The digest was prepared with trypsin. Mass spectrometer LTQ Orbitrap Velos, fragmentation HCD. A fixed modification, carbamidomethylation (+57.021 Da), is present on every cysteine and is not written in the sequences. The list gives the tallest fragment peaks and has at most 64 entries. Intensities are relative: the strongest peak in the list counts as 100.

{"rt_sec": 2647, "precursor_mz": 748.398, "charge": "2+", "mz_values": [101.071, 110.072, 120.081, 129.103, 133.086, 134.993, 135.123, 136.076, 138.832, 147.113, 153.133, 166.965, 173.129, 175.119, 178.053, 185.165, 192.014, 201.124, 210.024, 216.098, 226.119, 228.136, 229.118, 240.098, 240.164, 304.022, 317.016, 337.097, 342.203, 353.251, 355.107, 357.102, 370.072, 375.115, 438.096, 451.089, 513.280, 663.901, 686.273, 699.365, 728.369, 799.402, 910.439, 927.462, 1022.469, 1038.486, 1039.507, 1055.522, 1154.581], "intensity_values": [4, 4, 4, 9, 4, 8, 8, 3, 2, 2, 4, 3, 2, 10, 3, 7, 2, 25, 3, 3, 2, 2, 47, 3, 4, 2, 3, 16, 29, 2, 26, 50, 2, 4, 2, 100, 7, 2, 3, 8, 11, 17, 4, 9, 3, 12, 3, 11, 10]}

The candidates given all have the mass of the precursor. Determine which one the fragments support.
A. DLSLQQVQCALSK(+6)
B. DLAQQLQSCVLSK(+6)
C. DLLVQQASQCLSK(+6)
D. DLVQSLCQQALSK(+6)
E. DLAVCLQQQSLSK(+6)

Option C.

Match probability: 0.99
Ions assigned: imm. Q (101.071), y1-H2O (135.123), y1 (153.133), a2 (201.124), b2 (229.118), y2 (240.164), b3 (342.203), y3 (353.251), y4 (513.280), y6 (728.369), y7 (799.402), y8-NH3 (910.439), y8 (927.462), y9-NH3 (1038.486), y9 (1055.522), y10 (1154.581)